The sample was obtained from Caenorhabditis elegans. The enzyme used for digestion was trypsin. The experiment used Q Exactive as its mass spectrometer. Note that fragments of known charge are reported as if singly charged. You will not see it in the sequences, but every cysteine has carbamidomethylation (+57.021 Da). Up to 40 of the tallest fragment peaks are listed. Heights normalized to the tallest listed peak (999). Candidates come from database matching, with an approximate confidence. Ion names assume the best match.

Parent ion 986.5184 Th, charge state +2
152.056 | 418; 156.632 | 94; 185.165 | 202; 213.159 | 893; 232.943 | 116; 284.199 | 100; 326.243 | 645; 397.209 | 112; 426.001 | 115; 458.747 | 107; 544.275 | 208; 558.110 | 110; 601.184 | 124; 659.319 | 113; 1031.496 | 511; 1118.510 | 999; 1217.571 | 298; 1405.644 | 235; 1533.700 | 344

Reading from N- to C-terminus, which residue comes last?
Lysine, written K.

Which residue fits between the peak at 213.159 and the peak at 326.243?
Gap of 113.084 observed, consistent with residue mass 113.084 for leucine or isoleucine (L/I).

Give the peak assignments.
{"y3": 397.209, "y4": 544.275, "y10": 1118.510, "y11": 1217.571, "y13": 1405.644, "y15": 1533.700, "b2": 213.159, "b3": 326.243, "a2": 185.165}

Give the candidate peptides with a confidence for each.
{"VLLLGAGMVSGPFADFYSK": "99%"}

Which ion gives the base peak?
m/z 1118.510 is y10: the last 10 residues (SGPFADFYSK), charge 1+.

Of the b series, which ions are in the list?
b2 and b3.

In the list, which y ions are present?
y3, y4, y10, y11, y13 and y15.

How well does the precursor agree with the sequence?
The calculated value is m/z 986.5161, and the resulting error is +2.4 ppm.